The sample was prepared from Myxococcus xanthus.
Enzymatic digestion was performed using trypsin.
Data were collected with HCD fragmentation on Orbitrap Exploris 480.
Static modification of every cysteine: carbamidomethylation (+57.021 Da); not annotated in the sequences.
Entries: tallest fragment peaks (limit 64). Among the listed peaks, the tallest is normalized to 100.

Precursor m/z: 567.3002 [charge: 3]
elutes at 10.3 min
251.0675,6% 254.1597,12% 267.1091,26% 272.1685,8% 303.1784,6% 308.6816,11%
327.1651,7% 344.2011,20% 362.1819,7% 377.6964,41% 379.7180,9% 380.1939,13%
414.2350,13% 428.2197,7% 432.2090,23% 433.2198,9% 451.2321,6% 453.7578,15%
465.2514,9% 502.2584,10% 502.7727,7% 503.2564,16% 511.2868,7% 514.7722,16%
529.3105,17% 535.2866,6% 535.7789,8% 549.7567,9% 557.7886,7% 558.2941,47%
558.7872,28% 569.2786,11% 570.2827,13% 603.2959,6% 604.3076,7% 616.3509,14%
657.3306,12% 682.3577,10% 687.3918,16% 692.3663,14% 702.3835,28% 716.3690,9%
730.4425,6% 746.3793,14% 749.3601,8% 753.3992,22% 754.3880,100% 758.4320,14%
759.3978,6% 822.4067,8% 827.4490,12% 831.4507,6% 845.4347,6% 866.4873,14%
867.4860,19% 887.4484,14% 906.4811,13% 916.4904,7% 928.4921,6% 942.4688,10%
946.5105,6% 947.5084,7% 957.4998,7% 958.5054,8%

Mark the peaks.
272.1685 = y2 +PR; 657.3306 = y5 +QEQ; 754.3880 = y6 +P; 377.6964 = y6++; 428.2197 = y7++ +T; 942.4688 = y8 +S; 254.1597 = b2 +PR; 616.3509 = b6; 308.6816 = b6++; 687.3918 = b7 +A; 344.2011 = b7++; 758.4320 = b8 +A; 379.7180 = b8++; 946.5105 = b10 +ST; 569.2786 = y11-H2O++; 827.4490 = b9-H2O; 414.2350 = b9-H2O++; 928.4921 = b10-H2O; 465.2514 = b10-NH3++; 327.1651 = int. TPQ; 947.5084 = b10 13C

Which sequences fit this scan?
PRPPPAAASTPQEQPR (prob. 99%)

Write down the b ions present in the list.
b2, b6, b7, b8 and b10.